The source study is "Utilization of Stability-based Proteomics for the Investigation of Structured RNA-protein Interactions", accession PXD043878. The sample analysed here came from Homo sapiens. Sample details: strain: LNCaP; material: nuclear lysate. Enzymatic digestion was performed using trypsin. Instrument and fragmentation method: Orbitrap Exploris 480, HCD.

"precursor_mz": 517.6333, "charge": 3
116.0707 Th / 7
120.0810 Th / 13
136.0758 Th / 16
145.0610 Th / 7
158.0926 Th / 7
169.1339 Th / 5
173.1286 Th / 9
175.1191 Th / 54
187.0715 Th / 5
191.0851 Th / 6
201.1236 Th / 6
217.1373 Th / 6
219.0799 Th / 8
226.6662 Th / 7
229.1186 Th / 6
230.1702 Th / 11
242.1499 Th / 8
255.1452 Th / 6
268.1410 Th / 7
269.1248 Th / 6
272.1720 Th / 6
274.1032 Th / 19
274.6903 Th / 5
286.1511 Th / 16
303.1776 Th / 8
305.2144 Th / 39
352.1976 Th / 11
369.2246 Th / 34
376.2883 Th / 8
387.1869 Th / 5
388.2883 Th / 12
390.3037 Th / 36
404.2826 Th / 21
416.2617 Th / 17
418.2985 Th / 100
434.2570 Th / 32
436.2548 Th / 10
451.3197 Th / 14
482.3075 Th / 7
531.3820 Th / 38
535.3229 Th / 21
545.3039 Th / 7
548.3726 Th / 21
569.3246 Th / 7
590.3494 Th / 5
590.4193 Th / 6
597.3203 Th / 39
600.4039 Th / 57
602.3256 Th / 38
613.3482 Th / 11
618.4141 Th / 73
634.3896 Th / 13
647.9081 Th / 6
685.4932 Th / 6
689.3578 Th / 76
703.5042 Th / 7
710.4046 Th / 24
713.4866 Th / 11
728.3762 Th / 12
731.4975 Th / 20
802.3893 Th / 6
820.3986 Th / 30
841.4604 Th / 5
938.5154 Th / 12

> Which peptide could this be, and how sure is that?
- [+304.2071]-LISLMSGELQR (99%)

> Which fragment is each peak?
int. SG 145.0610; y1-17 158.0926; int. IS-28 173.1286; y1 175.1191; int. GE 187.0715; int. MS-28 191.0851; int. IS 201.1236; int. MS 219.0799; int. LQ 242.1499; int. SGE 274.1032; y2-17 286.1511; y2 303.1776; whole tag 305.2144; int. SGEL 387.1869; a1 390.3037; y3 416.2617; b1 418.2985; b2 531.3820; y4 545.3039; a3 590.4193; b3-18 600.4039; y5 602.3256; b3 618.4141; y6 689.3578; a4 703.5042; b4-18 713.4866; b4 731.4975; y7-18 802.3893; y7 820.3986

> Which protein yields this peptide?
C2 domain-containing protein 5 (C2CD5, Q86YS7), residues 195 to 205.

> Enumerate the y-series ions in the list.
y1, y2, y3, y4, y5, y6 and y7.

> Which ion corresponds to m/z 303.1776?
m/z 303.1776 represents y2, namely the last 2 residues (QR), charge 1+.